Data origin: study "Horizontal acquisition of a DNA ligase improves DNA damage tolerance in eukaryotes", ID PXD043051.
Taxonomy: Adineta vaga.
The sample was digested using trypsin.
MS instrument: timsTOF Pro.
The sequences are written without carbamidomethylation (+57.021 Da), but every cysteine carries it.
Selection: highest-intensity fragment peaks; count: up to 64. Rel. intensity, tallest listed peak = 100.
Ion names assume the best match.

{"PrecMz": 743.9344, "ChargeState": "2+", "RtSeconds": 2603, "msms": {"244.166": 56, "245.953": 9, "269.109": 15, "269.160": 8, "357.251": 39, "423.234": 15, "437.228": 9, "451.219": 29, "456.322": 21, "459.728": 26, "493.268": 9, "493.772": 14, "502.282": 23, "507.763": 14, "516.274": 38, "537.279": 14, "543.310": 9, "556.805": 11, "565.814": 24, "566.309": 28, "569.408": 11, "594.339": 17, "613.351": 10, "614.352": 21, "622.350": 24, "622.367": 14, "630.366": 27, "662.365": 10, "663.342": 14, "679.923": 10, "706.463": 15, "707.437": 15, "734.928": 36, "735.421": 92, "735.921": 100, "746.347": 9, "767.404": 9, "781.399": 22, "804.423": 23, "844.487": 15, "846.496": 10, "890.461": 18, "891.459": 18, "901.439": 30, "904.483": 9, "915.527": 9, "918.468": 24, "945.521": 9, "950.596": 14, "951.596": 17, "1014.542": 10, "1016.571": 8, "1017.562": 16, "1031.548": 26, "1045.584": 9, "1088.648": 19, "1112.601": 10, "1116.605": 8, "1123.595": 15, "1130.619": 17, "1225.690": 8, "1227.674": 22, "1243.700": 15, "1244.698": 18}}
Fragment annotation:
ion	m/z
y2 +PK	244.166
y3 +L	357.251
y4 +V	456.322
y5 +I	569.408
y6 +H	706.463
y8 +LM	950.596
y11^2 +TAH	630.366
b5	537.279
b7 +LM	781.399
b8 +H	918.468
b8^2	459.728
b9 +I	1031.548
b9^2	516.274
b10 +V	1130.619
b10^2	565.814
b11 +L	1243.700
b11^2	622.350
b8-NH3	901.439
b8-NH3^2	451.219
b9-NH3^2	507.763
b10-H2O	1112.601
b10-H2O^2	556.805
b11-H2O	1225.690
b11-H2O^2	613.351
b12-NH3^2	662.365
precursor-H2O^2	734.928
precursor-NH3^2	735.421
int. MH	269.109
int. TAHL	423.234
precursor-NH3^2 isotope	735.921
y8 isotope	951.596
b11 isotope	1244.698
Best match: QVTAHLMHIVLPK
Est. probability: 0.99
Modified residues: none
Formula: C68H115N19O16S
Calculated monoisotopic mass: 1485.8490 Da
Precursor error: +3.5 ppm
Intensity explained: 66%
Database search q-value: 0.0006